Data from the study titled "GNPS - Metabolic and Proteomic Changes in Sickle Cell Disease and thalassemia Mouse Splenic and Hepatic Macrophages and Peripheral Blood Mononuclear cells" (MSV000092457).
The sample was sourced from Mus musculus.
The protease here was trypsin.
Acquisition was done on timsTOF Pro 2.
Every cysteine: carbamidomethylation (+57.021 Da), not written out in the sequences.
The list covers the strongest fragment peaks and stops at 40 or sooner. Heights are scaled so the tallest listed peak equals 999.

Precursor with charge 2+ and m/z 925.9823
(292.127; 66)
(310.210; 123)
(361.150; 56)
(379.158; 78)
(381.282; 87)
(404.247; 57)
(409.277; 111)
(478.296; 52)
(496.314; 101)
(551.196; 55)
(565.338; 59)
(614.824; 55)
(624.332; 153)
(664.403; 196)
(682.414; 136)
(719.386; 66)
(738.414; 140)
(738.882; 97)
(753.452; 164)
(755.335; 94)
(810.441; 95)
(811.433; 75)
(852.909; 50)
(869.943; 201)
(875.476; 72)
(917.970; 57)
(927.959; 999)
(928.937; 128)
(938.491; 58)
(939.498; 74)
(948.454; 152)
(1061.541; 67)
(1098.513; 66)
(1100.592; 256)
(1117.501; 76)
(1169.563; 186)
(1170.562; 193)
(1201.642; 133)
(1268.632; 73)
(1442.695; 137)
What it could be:
1. LPVVSSVACGASVGYAVSK: 0.99
Molecular formula: C81H135N21O26S
Calculated monoisotopic mass: 1849.9608 Da
Precursor mass error: -5.8 ppm
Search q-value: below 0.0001
Protein match: Regulator of chromosome condensation (Rcc1, Q8VE37)
Species: Mus musculus
Measured neutral mass: 1849.950 Da
Order not shown by the fragments: L1-V3, G10-A11, S12-V13, G14-Y15, A16-K19
Peak annotations: 664.403 = b7-H2O, 1170.562 = y12 iso1, 1169.563 = y12, 753.452 = b8, 624.332 = y6, 1442.695 = y15, 682.414 = b7, 310.210 = b3, 409.277 = b4, 496.314 = b5, 810.441 = y8, 1268.632 = y13, 1098.513 = y11, 292.127 = internal-GYA, 565.338 = b6-H2O, 938.491 = y10, 404.247 = y4, 478.296 = b5-H2O